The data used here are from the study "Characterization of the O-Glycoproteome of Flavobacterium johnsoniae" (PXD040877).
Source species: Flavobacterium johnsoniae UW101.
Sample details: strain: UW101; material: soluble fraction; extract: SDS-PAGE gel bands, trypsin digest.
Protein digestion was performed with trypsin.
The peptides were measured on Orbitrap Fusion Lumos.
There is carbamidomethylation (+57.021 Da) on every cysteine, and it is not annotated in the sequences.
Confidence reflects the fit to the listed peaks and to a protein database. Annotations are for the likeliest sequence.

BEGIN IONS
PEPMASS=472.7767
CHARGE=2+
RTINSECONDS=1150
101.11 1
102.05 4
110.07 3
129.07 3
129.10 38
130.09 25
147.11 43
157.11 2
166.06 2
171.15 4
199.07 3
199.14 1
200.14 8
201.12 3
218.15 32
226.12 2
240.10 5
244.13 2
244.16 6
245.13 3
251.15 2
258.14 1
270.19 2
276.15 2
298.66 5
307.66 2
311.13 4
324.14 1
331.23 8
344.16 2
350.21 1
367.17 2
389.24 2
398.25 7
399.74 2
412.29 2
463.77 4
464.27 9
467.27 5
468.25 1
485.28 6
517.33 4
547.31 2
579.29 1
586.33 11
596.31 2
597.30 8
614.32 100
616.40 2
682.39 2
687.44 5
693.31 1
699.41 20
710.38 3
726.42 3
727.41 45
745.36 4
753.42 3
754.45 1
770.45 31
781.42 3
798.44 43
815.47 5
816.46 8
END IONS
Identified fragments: y1 +K at 147.11, y2 +A at 218.15, y3 +I at 331.23, y5 +SE at 547.31, b2 +RI at 270.19, b3 +Q at 398.25, b4 +S at 485.28, b5 +E at 614.32, b5^2+ at 307.66, b6 +I at 727.41, b7 +A at 798.44, y1-18 at 129.10, y1-17 at 130.09, y2-18 at 200.14, y2-17 at 201.12, b4-18 at 467.27, b4-17 at 468.25, b5-18 at 596.31, b5-17 at 597.30, b5-18^2+ at 298.66, b6-17 at 710.38, b7-17 at 781.42, a5 at 586.33, a6 at 699.41, a7 at 770.45, precursor-18^2+ at 463.77, precursor-17^2+ at 464.27, imm. K at 101.11, imm. E at 102.05
Match: RIQSEIAK (confident)
Molecular formula: C40H73N13O13
Calculated monoisotopic mass: 943.5451 Da
Precursor error: -6.6 ppm
Explained intensity: 83%
Bond coverage: 6 of 7
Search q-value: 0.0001
Order not shown by the fragments: R1-I2
Further peaks fit a co-eluting peptide: EQAVKIEK (2+, m/z 472.77): y2 at 276.15, y3 at 389.24, y4 at 517.33, y5 at 616.40, y6 at 687.44